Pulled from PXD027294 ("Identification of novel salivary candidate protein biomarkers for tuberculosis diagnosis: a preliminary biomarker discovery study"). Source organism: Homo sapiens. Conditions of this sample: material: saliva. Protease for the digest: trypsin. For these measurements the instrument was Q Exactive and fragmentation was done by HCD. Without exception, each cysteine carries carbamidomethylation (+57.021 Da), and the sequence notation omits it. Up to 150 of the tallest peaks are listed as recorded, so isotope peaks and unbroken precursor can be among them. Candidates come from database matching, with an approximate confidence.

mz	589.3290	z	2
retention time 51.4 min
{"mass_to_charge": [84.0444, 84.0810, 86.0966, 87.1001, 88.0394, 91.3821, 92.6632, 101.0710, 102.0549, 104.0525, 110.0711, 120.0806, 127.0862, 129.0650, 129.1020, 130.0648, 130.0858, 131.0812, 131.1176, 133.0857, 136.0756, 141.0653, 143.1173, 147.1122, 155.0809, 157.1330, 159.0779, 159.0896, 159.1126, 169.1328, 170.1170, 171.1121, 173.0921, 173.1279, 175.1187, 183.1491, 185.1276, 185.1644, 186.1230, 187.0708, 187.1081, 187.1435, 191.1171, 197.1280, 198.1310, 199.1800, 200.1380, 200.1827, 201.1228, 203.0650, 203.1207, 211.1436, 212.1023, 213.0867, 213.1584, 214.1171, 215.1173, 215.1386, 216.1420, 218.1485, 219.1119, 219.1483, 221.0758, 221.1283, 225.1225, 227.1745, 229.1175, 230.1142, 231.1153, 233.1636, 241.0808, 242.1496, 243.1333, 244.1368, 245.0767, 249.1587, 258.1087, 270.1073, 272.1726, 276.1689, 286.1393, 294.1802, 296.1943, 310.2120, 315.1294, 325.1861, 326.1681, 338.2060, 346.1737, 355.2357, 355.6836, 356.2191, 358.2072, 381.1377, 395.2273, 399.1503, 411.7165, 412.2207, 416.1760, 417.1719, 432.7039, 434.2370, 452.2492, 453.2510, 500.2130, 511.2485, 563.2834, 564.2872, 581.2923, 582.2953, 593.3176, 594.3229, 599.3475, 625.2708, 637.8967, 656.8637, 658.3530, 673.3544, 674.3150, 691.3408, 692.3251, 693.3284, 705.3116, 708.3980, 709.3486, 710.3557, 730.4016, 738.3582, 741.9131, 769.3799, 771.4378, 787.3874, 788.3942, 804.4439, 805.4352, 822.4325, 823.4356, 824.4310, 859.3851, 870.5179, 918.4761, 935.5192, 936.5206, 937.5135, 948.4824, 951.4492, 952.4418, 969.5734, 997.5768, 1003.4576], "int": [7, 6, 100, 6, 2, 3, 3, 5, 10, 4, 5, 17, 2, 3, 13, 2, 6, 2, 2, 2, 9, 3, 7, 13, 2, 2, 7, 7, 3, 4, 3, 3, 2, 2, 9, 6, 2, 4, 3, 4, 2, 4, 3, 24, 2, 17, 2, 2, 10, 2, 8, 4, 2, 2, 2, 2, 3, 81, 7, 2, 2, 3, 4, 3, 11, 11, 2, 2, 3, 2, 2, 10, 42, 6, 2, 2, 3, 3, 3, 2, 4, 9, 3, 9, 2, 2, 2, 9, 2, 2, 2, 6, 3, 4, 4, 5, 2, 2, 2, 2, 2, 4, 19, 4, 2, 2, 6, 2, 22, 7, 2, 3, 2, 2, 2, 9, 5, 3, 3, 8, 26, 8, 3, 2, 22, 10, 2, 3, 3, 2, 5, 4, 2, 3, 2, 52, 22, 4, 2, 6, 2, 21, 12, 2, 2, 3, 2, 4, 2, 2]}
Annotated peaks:
E-H2O immonium 84.04
K-NH3 immonium 84.08
L/I immonium 86.10
L/I immonium isotope 87.10
Q immonium 101.07
a1+ 102.05
F immonium 120.08
y1-H2O+ 129.10
y1-NH3+ 130.09
y1+ 147.11
internal EG 187.07
internal LI-CO 199.18
internal LI-CO isotope 200.18
a2+ 215.14
a2+ isotope 216.14
b2-H2O+ 225.12
internal LI 227.17
internal QE-CO 230.11
internal LQ 242.15
b2+ 243.13
b2+ isotope 244.14
internal QE 258.11
y2-H2O+ 276.17
y2+ 294.18
internal QEG 315.13
b3-H2O+ 338.21
y6-H2O++ 346.17
internal ILQ 355.24
b3+ 356.22
y3+ 395.23
y7++ 411.72
y7++ isotope 412.22
internal QEGT 416.18
y4-H2O+ 434.24
y4+ 452.25
y4+ isotope 453.25
y5-H2O+ 563.28
y5-H2O+ isotope 564.29
y5+ 581.29
y5+ isotope 582.30
y6-H2O+ 691.34
y6-NH3+ 692.33
y6-NH3+ isotope 693.33
y6+ 709.35
y6+ isotope 710.36
y7+ 822.43
y7+ isotope 823.44
y8+ 935.52
y8+ isotope 936.52
Candidates:
- ELILQEGTFK, probability 0.99
Modifications: none
Chemical formula: C54H88N12O17
Calculated monoisotopic mass: 1176.6390 Da
Species: Homo sapiens
Peptide ends: one end was not made by the enzyme
Order not fixed by the main ion series: E1-L2